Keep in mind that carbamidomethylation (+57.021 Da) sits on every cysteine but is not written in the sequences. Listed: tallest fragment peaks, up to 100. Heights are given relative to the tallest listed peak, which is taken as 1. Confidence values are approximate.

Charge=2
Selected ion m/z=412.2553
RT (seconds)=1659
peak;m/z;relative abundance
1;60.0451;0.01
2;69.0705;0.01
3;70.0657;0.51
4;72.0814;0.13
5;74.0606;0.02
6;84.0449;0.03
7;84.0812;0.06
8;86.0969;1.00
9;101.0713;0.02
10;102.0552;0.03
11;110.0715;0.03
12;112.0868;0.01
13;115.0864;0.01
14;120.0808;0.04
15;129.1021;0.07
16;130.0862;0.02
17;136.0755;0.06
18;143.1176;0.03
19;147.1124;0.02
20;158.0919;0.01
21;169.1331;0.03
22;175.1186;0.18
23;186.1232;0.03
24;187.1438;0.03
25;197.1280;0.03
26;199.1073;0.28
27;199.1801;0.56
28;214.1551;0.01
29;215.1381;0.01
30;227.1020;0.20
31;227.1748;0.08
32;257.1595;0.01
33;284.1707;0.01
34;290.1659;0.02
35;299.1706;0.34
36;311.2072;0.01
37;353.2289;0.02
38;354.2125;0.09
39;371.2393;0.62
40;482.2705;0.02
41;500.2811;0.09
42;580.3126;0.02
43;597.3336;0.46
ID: LIPEPVR (prob. 0.99)
Modified residues: none
Molecular formula: C38H66N10O10
Theoretical neutral mass: 822.4963 Da
Precursor mass error: -0.4 ppm
Matched intensity: 90%
Bonds covered: 4 of 6
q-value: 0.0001
Protein: Uncharacterized protein (PTTT1_LOCUS1424, A0A8J9SUD2)
Position in protein: 166-172
Observed mass: 822.496 Da
Interpreted peaks: [(70.0657, "immonium P"), (72.0814, "immonium V"), (84.0449, "immonium E-H2O"), (86.0969, "immonium L/I"), (102.0552, "immonium E"), (112.0868, "immonium R-NH3"), (158.0919, "y1-NH3"), (169.1331, "internal-PV-CO"), (175.1186, "y1"), (197.1280, "internal-PV"), (199.1073, "internal-PE-CO"), (199.1801, "a2"), (227.1020, "internal-PE"), (227.1748, "b2"), (257.1595, "y2-NH3"), (290.1659, "y5-H2O²⁺"), (299.1706, "y5²⁺"), (353.2289, "y3-H2O"), (354.2125, "y3-NH3"), (371.2393, "y3"), (482.2705, "y4-H2O"), (500.2811, "y4"), (580.3126, "y5-NH3"), (597.3336, "y5")]

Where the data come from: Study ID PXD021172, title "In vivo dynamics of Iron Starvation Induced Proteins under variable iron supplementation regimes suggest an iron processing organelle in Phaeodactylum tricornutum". The sample derives from Phaeodactylum tricornutum. Experimental condition: material: cells. Digestion enzyme: trypsin. The spectra were recorded on Q Exactive Plus.